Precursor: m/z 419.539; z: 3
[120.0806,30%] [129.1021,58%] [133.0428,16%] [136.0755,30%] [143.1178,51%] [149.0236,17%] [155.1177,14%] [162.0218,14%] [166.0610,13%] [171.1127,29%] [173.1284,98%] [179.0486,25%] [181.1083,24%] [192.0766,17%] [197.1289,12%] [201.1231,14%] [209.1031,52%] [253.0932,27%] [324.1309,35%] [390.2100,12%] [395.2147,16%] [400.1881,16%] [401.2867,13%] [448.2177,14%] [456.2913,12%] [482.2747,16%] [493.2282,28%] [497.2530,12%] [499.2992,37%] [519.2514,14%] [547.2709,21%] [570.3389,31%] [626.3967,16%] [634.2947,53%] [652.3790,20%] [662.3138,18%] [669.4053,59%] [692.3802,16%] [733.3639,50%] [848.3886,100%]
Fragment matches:
634.2947	y5+
733.3639	y6+ +V
848.3886	y7+ +D
493.2282	y8++ +H
201.1231	b2+ +TV
173.1284	a2+
324.1309	internal AHD
Peptide call: TVAHDVSARDW (prob. 0.99)
Bonds covered: 5 of 10 | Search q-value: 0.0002 | Observed mass: 1255.595 Da | Order not shown by the fragments: T1-V2, S7-W11

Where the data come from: The sample originates from Homo sapiens. Protein digestion was performed with chymotrypsin. Acquired on Orbitrap Eclipse with HCD.